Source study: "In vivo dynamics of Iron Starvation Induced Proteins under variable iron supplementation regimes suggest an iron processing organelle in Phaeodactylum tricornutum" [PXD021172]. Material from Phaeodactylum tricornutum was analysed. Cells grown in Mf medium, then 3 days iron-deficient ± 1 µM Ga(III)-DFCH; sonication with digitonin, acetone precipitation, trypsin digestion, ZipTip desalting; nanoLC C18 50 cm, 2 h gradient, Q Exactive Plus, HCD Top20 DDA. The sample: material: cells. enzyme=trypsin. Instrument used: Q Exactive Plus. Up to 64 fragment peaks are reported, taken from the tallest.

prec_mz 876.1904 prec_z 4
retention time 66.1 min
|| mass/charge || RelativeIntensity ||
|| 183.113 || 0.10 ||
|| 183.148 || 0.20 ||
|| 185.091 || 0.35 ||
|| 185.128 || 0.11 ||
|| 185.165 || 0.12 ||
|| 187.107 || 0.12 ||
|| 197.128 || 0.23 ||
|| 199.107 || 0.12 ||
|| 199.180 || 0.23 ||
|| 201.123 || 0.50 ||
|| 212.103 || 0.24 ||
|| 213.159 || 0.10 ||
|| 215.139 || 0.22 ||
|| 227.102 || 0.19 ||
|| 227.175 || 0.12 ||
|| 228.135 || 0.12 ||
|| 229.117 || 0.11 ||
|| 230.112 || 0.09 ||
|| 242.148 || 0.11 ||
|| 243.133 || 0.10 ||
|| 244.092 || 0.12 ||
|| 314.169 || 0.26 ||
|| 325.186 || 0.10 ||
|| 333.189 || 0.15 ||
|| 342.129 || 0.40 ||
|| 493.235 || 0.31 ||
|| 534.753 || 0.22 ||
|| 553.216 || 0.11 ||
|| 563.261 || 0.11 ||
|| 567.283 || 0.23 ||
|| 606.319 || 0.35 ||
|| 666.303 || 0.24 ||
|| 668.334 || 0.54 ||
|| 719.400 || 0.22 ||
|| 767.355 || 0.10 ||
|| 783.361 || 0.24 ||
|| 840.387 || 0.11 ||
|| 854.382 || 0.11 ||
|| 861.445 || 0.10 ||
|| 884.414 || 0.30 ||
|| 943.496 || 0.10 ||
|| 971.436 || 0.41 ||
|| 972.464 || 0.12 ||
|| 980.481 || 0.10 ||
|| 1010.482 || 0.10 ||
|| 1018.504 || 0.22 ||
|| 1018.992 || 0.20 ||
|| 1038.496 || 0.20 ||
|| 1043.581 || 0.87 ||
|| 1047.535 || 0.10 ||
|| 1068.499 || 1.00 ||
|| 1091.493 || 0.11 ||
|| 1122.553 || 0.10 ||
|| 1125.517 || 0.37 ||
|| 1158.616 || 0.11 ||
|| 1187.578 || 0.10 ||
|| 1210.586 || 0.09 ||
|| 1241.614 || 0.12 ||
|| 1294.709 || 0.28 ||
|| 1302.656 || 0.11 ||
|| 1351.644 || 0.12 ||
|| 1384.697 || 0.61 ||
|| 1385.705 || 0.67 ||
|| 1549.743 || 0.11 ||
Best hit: TVVTDHNAIDLD[Carbamidomethyl]QAKIEDLLATPSTDTFSSAR
Probability correct: 10%
Alternative assignments: TVVTDHNAID[Carbamidomethyl]LDQAKIEDLLATPSTDTFSSAR, probability 10%; TVVTDH[Carbamidomethyl]NAIDLDQAKIEDLLATPSTDTFSSAR, probability 10%
The doubt is over which residue is modified.
Precursor neutral mass: 3500.732 Da
Explained peaks (best match): {"y10": 1068.499, "y6": 668.334, "b2": 201.123, "y9": 971.436, "y8": 884.414, "y7": 783.361, "y5": 567.283, "b18^2": 1018.504, "y10^2": 534.753, "y3": 333.189, "b12": 1351.644, "b2-H2O": 183.113, "b7": 767.355}